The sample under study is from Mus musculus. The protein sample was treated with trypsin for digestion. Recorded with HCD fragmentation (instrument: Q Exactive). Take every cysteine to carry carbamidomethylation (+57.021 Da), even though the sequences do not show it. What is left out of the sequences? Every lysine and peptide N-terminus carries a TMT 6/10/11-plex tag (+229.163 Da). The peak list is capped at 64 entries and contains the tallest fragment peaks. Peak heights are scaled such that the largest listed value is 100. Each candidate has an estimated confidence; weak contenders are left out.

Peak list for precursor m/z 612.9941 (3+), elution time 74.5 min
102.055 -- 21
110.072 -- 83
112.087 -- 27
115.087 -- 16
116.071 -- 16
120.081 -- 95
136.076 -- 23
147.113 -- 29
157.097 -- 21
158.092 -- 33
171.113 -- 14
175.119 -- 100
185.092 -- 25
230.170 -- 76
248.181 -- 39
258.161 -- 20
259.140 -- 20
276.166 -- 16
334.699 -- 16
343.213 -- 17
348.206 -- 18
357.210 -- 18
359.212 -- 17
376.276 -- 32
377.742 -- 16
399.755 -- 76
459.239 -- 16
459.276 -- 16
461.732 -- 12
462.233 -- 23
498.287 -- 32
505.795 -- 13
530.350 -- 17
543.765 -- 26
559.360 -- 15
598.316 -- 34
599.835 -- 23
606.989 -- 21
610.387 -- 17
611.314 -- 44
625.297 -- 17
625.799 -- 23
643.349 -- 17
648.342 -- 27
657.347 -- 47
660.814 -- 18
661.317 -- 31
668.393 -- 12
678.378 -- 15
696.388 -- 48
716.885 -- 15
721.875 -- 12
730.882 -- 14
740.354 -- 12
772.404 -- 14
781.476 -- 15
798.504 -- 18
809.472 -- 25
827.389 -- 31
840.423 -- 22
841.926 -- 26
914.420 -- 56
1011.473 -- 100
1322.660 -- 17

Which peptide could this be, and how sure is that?
- ERPTLPSSESFTTR 0.99

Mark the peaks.
102.055 -> imm(E), 112.087 -> imm(R-NH3), 120.081 -> imm(F), 157.097 -> internal PS-CO, 158.092 -> y1-NH3, 175.119 -> y1, 185.092 -> internal PS, 230.170 -> cleaved tag, 258.161 -> b2^2, 259.140 -> y2-NH3, 276.166 -> y2, 348.206 -> b4-H2O^2, 357.210 -> b4^2, 359.212 -> b1, 498.287 -> b2-NH3, 505.795 -> b7^2, 606.989 -> prec-H2O^3, 611.314 -> y5, 648.342 -> b10-H2O^2, 657.347 -> b10^2, 696.388 -> b4-NH3, 721.875 -> b11-H2O^2, 730.882 -> b11^2, 740.354 -> y6, 772.404 -> b12-H2O^2, 809.472 -> b5-NH3, 827.389 -> y7, 914.420 -> y8, 1011.473 -> y9, 1322.660 -> y12

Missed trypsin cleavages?
No, none.

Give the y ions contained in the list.
y1, y2, y5, y6, y7, y8, y9 and y12.

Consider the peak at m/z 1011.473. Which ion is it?
That's y9 at m/z 1011.473, in other words the last 9 residues (PSSESFTTR), charge 1+.

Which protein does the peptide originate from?
Nuclear receptor coactivator 2 (Ncoa2, Q61026), residues 260 to 273.